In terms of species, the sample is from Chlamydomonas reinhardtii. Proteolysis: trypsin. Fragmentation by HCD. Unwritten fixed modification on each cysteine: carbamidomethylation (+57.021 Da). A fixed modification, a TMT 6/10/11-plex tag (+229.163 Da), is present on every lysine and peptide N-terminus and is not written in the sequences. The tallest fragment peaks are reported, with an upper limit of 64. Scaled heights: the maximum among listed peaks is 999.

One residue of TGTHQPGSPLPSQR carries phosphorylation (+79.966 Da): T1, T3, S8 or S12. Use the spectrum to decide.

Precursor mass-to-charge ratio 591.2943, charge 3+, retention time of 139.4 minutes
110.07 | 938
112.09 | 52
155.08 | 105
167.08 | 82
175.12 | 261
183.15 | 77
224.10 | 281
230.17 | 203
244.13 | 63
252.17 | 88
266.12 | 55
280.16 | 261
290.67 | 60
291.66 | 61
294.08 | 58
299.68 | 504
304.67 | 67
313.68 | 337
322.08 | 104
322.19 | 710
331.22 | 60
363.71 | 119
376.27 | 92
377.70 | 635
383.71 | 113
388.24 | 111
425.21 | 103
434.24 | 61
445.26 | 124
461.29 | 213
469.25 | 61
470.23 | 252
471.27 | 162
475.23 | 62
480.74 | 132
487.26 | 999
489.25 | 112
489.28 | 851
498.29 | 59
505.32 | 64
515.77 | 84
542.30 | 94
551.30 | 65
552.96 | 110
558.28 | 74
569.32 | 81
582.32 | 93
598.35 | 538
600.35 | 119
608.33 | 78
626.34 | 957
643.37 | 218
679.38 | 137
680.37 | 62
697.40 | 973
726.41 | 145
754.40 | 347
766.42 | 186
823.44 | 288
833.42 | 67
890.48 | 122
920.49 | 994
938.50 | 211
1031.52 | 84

A fit to y4+ at 487.26, y5+ at 600.35 and y6+ at 697.40 is obtained with S8 and not with S12. Agreement with b5++ at 377.70, b3+ at 489.28 and b4+ at 626.34 is found for S8 but not for T3. On the basis of b5++ at 377.70, b3+ at 489.28 and b4+ at 626.34, the site that fits is S8, not T1. Result: site S8, TGTHQPGS(+79.97)PLPSQR.

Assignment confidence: 99%
Peak labels: {"110.07": "immonium H", "112.09": "immonium R-NH3", "155.08": "PG internal", "175.12": "y1+", "230.17": "cleaved tag", "244.13": "y4++", "266.12": "HQ internal", "304.67": "b4-H2O++", "313.68": "b4++", "322.08": "PGS(+79.97) internal", "331.22": "b1+", "377.70": "b5++", "383.71": "y7-H3PO4++", "388.24": "b2+", "461.29": "a3+", "469.25": "y4-H2O+", "470.23": "y4-NH3+", "471.27": "b3-H2O+", "487.26": "y4+", "489.25": "b8-H3PO4++", "489.28": "b3+", "598.35": "a4+", "600.35": "y5+", "608.33": "b4-H2O+", "626.34": "b4+", "679.38": "y6-H2O+", "680.37": "y6-NH3+", "697.40": "y6+", "726.41": "a5+", "754.40": "b5+", "766.42": "y7-H3PO4+", "823.44": "y8-H3PO4+", "920.49": "y9-H3PO4+"}